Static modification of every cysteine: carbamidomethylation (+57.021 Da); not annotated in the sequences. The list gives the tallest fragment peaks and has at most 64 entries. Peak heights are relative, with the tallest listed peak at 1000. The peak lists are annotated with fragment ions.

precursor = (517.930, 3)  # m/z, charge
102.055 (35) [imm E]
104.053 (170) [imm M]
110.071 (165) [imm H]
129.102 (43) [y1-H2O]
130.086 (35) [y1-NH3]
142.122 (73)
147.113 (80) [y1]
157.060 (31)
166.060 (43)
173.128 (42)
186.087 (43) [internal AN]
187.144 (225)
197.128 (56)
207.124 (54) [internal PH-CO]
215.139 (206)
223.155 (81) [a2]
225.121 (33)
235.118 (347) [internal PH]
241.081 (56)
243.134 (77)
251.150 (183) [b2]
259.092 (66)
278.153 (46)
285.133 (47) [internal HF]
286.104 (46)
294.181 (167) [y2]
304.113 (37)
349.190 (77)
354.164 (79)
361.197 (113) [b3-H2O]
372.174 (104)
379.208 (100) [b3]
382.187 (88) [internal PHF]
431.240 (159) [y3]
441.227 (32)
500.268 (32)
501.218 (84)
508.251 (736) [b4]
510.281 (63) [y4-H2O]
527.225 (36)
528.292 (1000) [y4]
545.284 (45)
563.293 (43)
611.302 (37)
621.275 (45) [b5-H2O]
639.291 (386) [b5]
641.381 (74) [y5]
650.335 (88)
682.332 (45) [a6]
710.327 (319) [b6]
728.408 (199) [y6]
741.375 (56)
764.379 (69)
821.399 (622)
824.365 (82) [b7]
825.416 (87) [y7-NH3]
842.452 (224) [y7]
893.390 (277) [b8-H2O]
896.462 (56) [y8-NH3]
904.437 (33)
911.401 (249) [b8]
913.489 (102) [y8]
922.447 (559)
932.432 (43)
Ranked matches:
1. HLQEMANSLPHFK [99%]
Modifications: none
Theoretical neutral mass: 1550.7664 Da
Backbone bonds with an ion: 11 of 12
Stretches of unproven order: H1-L2

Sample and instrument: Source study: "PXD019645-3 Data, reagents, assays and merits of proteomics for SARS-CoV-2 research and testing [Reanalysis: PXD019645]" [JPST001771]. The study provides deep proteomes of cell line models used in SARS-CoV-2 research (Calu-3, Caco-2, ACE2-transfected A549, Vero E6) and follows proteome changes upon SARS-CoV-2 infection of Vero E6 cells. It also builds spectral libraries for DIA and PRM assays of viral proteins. Recorded for this sample: material: cells. Enzymatic digestion was performed using trypsin. Note that the instrument was Orbitrap Fusion Lumos.